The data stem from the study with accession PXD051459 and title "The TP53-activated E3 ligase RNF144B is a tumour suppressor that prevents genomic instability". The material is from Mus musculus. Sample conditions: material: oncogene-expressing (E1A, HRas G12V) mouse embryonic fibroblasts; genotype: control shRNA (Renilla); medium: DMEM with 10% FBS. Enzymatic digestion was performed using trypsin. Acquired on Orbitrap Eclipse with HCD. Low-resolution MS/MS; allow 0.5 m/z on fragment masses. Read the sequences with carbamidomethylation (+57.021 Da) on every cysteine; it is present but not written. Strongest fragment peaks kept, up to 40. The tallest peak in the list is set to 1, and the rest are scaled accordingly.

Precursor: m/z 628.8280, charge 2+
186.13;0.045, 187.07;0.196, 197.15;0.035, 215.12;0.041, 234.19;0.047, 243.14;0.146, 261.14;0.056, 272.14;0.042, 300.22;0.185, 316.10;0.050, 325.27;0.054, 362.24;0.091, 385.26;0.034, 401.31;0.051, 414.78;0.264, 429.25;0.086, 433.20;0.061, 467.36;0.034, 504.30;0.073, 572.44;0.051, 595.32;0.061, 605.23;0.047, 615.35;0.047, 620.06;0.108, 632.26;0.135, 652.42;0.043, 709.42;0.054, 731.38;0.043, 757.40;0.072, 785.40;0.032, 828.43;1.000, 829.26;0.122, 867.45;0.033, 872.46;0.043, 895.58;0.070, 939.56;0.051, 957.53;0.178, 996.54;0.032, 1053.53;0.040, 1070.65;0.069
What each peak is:
234.19 → y2 +SK
362.24 → y3 +Q
433.20 → y4 +A
504.30 → y5 +A
632.26 → y6 +Q
731.38 → y7 +V
828.43 → y8 +P
414.78 → y8^2+
957.53 → y9 +E
1070.65 → y10 +L
187.07 → b2 +GE
300.22 → b3 +L
429.25 → b4 +E
895.58 → b9
615.35 → y6-NH3
939.56 → y9-H2O
1053.53 → y10-NH3
272.14 → a3
401.31 → a4
867.45 → a9
620.06 → precursor-H2O^2+
829.26 → y8 13C
Ranked matches:
#1 GELEPVQAAQSK - near certain
Modified residues: none | Formula: C53H89N15O20 | Calculated monoisotopic mass: 1255.6408 Da | Explained intensity: 76% | Bond coverage: 9 of 11 | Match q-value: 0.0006 | Protein: Eukaryotic translation initiation factor 3 subunit G (Eif3g, Q9Z1D1) | Residues: 198-209 | Stretches of unproven order: G1-E2, S11-K12